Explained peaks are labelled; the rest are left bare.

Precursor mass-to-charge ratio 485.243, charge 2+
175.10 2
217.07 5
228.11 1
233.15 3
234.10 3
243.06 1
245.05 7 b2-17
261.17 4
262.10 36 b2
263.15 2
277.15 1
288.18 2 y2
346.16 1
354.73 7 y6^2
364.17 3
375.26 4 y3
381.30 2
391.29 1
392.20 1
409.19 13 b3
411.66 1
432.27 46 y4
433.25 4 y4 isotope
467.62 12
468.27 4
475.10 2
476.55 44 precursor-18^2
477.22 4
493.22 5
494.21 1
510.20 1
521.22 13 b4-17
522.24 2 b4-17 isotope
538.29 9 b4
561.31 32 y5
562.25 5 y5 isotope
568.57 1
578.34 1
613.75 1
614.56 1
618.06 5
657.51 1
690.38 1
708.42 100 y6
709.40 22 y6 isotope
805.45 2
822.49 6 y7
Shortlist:
1. FNFEGSLR, 99%
Formula: C44H64N12O13
Monoisotopic mass: 968.4716 Da
Intensity explained: 82%
Bond coverage: 6 of 7
Observed mass: 968.471 Da
Residues the ladder does not order: L7-R8

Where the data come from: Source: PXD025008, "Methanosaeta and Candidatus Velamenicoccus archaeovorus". Experimental condition: run type: fraction series; organism: Methanosaeta and Candidatus Velamenicoccus archaeovorus (enrichment culture); material: cells; medium: methanogenic medium with limonene as carbon source; fraction: gel slice 10. Proteins were proteolysed with trypsin. Fragmentation: CID; instrument: LTQ Orbitrap Velos. Fragment m/z values are accurate only to about 0.5.